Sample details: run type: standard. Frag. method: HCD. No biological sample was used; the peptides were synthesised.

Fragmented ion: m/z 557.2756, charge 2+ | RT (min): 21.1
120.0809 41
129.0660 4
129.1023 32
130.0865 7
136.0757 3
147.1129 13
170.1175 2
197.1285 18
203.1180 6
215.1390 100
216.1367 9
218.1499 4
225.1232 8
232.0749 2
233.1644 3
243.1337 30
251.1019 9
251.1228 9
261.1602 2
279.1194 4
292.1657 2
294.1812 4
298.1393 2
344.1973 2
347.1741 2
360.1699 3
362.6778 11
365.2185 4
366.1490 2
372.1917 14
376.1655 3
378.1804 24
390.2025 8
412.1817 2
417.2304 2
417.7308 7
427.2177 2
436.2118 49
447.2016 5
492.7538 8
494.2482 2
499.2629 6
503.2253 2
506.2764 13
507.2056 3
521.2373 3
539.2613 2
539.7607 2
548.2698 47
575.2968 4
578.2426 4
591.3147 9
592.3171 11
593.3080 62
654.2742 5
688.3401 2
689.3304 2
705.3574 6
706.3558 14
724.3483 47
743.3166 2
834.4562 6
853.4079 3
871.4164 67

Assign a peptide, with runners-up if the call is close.
EIFMSKC(+57.02)AK
Certainty: confident

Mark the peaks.
215.1390: a2, 871.4164: y7, 593.3080: y5, 436.2118: y7^2+, 724.3483: y6, 548.2698: precursor-H2O^2+, 120.0809: immonium F, 129.1023: y1-H2O, 243.1337: b2, 378.1804: y3, 372.1917: b3-H2O, 147.1129: y1, 506.2764: y4, 362.6778: y6^2+, 492.7538: y8^2+, 225.1232: b2-H2O, 390.2025: b3, 130.0865: y1-NH3, 447.2016: SKC(+57.02)A internal, 575.2968: y5-H2O, 218.1499: y2, 376.1655: SKC(+57.02) internal, 507.2056: MSKC(+57.02) internal, 853.4079: y7-H2O, 233.1644: IF-CO internal, 521.2373: b4, 360.1699: y3-H2O, 366.1490: FMS internal, 232.0749: C(+57.02)A internal, 261.1602: IF internal, 347.1741: MSK internal